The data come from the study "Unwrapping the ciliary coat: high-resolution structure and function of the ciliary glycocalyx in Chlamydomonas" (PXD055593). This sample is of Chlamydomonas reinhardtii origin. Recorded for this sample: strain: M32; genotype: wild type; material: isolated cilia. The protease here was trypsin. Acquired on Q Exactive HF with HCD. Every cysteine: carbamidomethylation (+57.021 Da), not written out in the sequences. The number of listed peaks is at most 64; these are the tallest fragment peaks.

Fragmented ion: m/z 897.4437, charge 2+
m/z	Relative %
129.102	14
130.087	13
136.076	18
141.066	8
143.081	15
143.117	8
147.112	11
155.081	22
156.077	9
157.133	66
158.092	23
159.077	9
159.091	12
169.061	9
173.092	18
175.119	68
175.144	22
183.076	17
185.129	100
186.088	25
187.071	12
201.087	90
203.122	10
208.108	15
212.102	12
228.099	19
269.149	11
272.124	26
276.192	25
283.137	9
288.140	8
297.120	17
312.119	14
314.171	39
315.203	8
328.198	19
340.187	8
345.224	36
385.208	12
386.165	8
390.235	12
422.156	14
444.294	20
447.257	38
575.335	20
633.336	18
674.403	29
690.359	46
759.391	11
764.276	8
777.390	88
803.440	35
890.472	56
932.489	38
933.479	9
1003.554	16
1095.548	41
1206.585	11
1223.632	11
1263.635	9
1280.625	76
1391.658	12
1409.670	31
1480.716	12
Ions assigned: Y immonium at 136.08, a2 at 157.13, y1-NH3 at 158.09, int(EG-CO) at 159.08, int(EG-H2O) at 169.06, int(AE-CO) at 173.09, y1 at 175.12, int(AE-H2O) at 183.08, b2 at 185.13, int(GQ) at 186.09, int(EG) at 187.07, int(AE) at 201.09, int(AEA) at 272.12, int(MVG) at 288.14, b3 at 314.17, y3-NH3 at 328.20, y3 at 345.22, b4 at 385.21, int(AEGQ) at 386.17, int(YEE) at 422.16, y4 at 444.29, y5 at 575.34, y6 at 674.40, y7 at 803.44, y8 at 932.49, y9 at 1095.55, y10-NH3 at 1206.59, y11 at 1280.63, y12-H2O at 1391.66, y12 at 1409.67, y13 at 1480.72
Interpretation: LAEAEGQYEEVMVGLR 0.99
Mods: none | Molecular formula: C77H124N20O27S | Calculated mass: 1792.8665 Da | Mass error: +3.5 ppm | Bond coverage: 12 of 15 | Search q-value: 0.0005 | Species: Chlamydomonas reinhardtii | Observed mass: 1792.873 Da | Order not fixed by the main ion series: L1-A2, G6-Q7, G14-L15